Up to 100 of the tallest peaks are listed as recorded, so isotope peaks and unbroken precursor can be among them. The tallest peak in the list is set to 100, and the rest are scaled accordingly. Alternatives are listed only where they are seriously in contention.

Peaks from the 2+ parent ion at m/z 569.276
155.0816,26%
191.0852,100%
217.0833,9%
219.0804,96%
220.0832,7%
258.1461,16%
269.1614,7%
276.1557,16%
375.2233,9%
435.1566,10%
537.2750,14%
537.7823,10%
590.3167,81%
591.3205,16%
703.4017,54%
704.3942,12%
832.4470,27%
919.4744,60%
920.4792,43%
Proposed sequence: M[+15.9949]ASELGGTVEK
ID confidence: very strong
Alternative assignments: -
Calculated mass: 1136.5383 Da | Share of listed intensity explained: 95% | Cleavages seen: 6 of 10 | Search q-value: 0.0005 | Order taken from the database: M1-A2, G6-T8, E10-K11
Explained peaks: 155.0816 (b2-CH4SO), 191.0852 (a2), 217.0833 (internal-SE), 219.0804 (b2), 220.0832 (b2 iso1), 258.1461 (y2-H2O), 276.1557 (y2), 375.2233 (y3), 435.1566 (b4), 537.2750 (parent-CH4SO²⁺), 590.3167 (y6), 591.3205 (y6 iso1), 703.4017 (y7), 832.4470 (y8), 919.4744 (y9), 920.4792 (y9 iso1)

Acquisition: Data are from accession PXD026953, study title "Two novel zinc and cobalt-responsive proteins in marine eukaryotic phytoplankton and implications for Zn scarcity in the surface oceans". Sample details: organism: Thalassiosira pseudonana; strain: CCMP1335; material: whole cells; treatment: cobalt added (no zinc); time: log phase; medium: EDTA-buffered trace metal seawater medium. enzyme=trypsin. The experiment used Q Exactive as its mass spectrometer.